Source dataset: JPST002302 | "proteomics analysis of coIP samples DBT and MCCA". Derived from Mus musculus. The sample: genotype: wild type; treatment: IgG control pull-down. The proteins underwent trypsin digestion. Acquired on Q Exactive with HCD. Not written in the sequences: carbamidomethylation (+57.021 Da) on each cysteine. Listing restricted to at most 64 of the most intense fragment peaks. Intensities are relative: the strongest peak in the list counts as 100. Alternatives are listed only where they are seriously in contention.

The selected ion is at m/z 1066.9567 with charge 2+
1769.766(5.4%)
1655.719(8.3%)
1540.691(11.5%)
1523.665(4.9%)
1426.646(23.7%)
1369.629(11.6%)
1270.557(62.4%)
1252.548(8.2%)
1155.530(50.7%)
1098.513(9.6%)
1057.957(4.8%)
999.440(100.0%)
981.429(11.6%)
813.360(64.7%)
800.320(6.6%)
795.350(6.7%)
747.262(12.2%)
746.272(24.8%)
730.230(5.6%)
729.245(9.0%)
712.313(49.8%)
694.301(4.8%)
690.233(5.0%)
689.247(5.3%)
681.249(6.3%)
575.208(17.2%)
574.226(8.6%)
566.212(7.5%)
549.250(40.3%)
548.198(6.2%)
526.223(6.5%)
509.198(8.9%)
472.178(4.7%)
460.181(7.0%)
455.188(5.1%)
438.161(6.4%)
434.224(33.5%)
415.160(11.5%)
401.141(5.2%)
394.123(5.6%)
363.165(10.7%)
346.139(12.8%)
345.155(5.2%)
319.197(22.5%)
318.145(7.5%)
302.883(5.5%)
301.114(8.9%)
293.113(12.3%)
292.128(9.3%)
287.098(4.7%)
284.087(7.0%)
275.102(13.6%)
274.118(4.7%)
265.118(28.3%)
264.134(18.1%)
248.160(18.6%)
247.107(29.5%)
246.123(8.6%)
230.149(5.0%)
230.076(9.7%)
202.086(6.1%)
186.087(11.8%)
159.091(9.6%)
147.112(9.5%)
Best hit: QYANDNGVDGVWTYDDATK picked at isotope +1 35%; alternatively QYAN[Deamidated]DNGVDGVWTYDDATK 30%; alternatively QYANDN[Deamidated]GVDGVWTYDDATK 20%; alternatively none of these 15%
From protein: Immunoglobulin G-binding protein G (spg, P06654)
Protein's organism: Streptococcus sp.
Ions assigned, assuming the first: 147.112 -> y1 | 248.160 -> y2 | 319.197 -> y3 | 434.224 -> y4 | 549.250 -> y5 | 712.313 -> y6 | 813.360 -> y7 | 999.440 -> y8 | 1098.513 -> y9 | 1155.530 -> y10 | 1270.557 -> y11 | 1369.629 -> y12 | 1426.646 -> y13 | 1540.691 -> y14 | 1655.719 -> y15 | 1769.766 -> y16 | 292.128 -> b2 | 363.165 -> b3 | 230.149 -> y2-H2O | 694.301 -> y6-H2O | 795.350 -> y7-H2O | 981.429 -> y8-H2O | 1252.548 -> y11-H2O | 1523.665 -> y14-NH3 | 274.118 -> b2-H2O | 275.102 -> b2-NH3 | 345.155 -> b3-H2O | 346.139 -> b3-NH3 | 460.181 -> b4-NH3 | 574.226 -> b5-H2O | 575.208 -> b5-NH3 | 689.247 -> b6-NH3 | 746.272 -> b7-NH3 | 264.134 -> a2 | 1057.957 -> prec-NH3(2+) | 186.087 -> internal AN | 230.076 -> internal ND | 247.107 -> internal TY-H2O | 265.118 -> internal TY | 287.098 -> internal DNG | 301.114 -> internal AND | 394.123 -> internal YDD | 401.141 -> internal NDNG | 415.160 -> internal ANDN | 159.091 -> imm W